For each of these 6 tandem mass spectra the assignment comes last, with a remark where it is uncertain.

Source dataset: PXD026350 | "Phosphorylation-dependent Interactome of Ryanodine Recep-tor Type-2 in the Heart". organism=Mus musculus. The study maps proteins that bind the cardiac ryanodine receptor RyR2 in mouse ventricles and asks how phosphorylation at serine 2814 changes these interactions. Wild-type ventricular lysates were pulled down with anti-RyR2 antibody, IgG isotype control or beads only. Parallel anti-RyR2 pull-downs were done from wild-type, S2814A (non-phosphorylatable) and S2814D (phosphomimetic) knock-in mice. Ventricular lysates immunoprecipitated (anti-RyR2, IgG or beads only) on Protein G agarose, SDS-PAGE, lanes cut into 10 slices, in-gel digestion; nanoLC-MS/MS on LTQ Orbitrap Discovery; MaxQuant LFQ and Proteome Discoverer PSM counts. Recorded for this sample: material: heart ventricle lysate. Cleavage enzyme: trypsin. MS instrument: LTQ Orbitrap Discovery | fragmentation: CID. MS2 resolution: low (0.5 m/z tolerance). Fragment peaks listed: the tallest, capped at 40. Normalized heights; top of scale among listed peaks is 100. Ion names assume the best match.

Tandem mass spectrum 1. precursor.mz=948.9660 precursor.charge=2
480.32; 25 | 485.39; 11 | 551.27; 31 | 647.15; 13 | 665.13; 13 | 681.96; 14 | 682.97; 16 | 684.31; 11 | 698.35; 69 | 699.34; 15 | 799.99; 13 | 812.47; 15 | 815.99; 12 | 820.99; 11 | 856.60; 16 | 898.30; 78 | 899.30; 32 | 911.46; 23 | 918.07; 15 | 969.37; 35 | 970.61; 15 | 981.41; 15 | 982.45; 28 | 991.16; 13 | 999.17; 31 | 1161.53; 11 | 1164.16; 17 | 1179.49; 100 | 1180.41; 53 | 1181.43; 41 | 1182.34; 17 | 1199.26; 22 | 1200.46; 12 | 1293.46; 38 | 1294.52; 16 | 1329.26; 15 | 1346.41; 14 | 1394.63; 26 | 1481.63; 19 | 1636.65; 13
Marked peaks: {"y10": 1179.49, "y7": 898.30, "y5": 698.35, "y10 M+1": 1180.41, "y11": 1293.46, "y8": 969.37, "y7 M+1": 899.30, "y4": 551.27, "b10": 999.17, "b10-NH3": 982.45, "y12": 1394.63, "y3": 480.32, "b9-NH3 or y16-H2O²⁺": 911.46, "b12": 1199.26, "y13": 1481.63, "y15²⁺": 856.60, "y11 M+1": 1294.52, "b10-H2O": 981.41, "y5 M+1": 699.34, "b13": 1346.41, "y11²⁺": 647.15, "b12 M+1": 1200.46, "y10-H2O": 1161.53, "y8²⁺": 485.39}
Rank 1: GQETSTNPIASIFAW[Dioxidation]SR (0.85)
Elemental formula: C82H125N23O29; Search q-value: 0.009; Protein: Isocitrate dehydrogenase [NADP] cytoplasmic (Idh1, O88844)

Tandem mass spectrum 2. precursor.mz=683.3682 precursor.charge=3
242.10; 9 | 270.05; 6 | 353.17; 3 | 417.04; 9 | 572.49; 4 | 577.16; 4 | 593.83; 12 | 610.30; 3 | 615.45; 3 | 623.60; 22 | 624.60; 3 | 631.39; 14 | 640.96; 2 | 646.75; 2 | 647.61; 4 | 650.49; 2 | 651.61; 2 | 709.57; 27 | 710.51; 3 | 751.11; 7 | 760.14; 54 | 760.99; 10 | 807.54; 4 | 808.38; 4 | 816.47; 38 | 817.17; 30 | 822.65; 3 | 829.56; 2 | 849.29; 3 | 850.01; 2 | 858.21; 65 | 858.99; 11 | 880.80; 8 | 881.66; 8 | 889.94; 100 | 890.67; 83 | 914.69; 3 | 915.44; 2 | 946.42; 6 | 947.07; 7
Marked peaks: {"y16²⁺": 889.94, "y14²⁺": 760.14, "y15²⁺": 816.47, "y13²⁺": 709.57, "y11²⁺": 623.60, "b5 or y17³⁺": 631.39, "a2": 242.10, "b3": 417.04, "y16-NH3²⁺": 881.66, "b2": 270.05}
Rank 1: [Carbamidomethyl]-VIM[Oxidation]ITGDNKGTAVAIC[Carbamidomethyl]RR (0.35)

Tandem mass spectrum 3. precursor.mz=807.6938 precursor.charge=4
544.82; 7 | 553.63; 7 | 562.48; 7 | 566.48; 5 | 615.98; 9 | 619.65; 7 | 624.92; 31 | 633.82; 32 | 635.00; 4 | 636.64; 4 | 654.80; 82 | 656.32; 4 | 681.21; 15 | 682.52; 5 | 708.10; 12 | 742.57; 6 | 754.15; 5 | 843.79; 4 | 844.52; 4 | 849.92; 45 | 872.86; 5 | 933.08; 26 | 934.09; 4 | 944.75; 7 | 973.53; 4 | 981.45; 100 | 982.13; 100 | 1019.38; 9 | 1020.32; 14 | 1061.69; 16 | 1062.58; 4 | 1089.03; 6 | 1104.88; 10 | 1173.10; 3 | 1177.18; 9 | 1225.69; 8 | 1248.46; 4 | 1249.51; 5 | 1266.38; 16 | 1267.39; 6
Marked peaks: {"y19²⁺": 981.45, "y19³⁺": 654.80, "y25³⁺": 849.92, "b12²⁺": 633.82, "y18²⁺": 933.08, "b12": 1266.38, "y20²⁺": 1061.69, "b6": 681.21, "y20³⁺": 708.10, "y21²⁺": 1104.88, "y23²⁺": 1177.18, "b10": 1019.38, "y24²⁺": 1225.69, "b11²⁺": 553.63, "b12 M+1": 1267.39, "b17²⁺": 872.86, "y8": 973.53, "b12-H2O": 1248.46}
Rank 1: [Carbamidomethyl]-IPKPSTPPGSSC[Carbamidomethyl]PPGNILGGPSVFIFPPKPK (0.35)

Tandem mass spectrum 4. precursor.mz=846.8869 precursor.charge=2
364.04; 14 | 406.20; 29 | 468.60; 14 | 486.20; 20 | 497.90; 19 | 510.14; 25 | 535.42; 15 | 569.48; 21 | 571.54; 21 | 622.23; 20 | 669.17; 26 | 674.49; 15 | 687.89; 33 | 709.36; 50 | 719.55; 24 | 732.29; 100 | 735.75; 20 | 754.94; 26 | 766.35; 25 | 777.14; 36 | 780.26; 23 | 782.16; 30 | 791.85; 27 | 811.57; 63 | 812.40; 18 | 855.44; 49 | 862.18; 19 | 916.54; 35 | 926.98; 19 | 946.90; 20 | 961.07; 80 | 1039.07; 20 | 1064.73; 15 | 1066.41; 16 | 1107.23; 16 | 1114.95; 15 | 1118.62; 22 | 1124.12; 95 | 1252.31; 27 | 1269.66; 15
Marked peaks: {"y5": 732.29, "y3": 406.20, "y9": 1118.62, "y4": 569.48, "b8": 862.18, "b11-H2O": 1269.66}
Rank 1: [Carbamidomethyl]-SLTSEDTAVYYC[Carbamidomethyl]AR (0.35)

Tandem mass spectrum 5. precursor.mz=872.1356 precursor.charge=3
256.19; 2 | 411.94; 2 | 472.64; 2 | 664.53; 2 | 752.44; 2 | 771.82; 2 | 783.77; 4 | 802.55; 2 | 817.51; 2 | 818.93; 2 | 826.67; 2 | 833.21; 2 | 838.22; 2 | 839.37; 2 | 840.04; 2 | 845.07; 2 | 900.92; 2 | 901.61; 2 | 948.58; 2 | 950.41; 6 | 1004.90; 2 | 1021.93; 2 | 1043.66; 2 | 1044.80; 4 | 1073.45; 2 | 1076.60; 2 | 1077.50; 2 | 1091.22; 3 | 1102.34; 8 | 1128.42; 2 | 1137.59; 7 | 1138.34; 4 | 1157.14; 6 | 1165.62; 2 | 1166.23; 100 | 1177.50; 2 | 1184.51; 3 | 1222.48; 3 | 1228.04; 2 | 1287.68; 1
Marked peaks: {"y23²⁺": 1166.23, "y21²⁺": 1102.34, "y22²⁺": 1137.59, "y23-H2O²⁺": 1157.14, "y18²⁺": 950.41, "y20²⁺": 1044.80, "b21-H2O²⁺": 1091.22}
Rank 1: [Carbamidomethyl]-ILGADTSVDLEETGRVLSIGDGIAR (0.35)

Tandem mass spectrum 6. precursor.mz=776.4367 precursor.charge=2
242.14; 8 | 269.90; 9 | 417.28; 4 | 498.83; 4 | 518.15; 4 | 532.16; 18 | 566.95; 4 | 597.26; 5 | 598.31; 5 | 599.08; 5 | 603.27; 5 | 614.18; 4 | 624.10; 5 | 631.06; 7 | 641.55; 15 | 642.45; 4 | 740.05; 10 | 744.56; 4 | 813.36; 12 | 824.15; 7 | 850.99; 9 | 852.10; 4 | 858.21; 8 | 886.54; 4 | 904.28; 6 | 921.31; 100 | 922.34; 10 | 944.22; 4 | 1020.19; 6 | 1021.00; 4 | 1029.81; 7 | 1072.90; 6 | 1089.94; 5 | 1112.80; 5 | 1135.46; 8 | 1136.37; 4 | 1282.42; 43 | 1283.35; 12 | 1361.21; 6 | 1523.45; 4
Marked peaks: {"y8": 921.31, "y11": 1282.42, "b4": 532.16, "y11²⁺": 641.55, "a7": 813.36, "y11 M+1": 1283.35, "y8 M+1": 922.34, "b2": 269.90, "y10": 1135.46, "a2": 242.14, "b5": 631.06, "y7": 824.15, "y9": 1020.19, "y8-NH3": 904.28, "a5": 603.27, "y9 M+1": 1021.00, "y10 M+1": 1136.37}
Rank 1: [Carbamidomethyl]-LVFDVPLLNEHAK (0.65)